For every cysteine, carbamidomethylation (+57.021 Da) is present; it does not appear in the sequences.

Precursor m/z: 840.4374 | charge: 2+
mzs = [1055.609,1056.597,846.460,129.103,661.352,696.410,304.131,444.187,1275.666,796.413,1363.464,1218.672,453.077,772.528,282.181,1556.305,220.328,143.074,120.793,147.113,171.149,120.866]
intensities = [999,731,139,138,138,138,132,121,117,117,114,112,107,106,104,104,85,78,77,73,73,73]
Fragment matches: {"129.103": "a2", "147.113": "y1", "282.181": "internal PLA", "304.131": "b3", "444.187": "b5-H2O", "661.352": "y6", "1055.609": "y10", "1218.672": "y11"}
Candidate sequences:
- GVM[Oxidation]TGYPLAINATDIK (high)
Modifications: oxidation on M3 | Formula: C74H122N18O24S | Theoretical neutral mass: 1678.8600 Da | Error: +0.1 ppm | Explained intensity: 47% | Backbone bonds with an ion: 5 of 15 | Protein match: Multifunctional methyltransferase subunit TRM112-like protein (LOC113496439, A0A7E5VTI5) | Location: 16-31 | Species: Trichoplusia ni | Stretches of unproven order: G1-M3, T4-G5, P7-I10, N11-I15

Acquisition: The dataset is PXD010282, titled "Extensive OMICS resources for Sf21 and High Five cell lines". The study's record names Spodoptera frugiperda and Trichoplusia ni. Enzyme: trypsin. Fragments with a clear isotope pattern were recalculated as singly charged ions.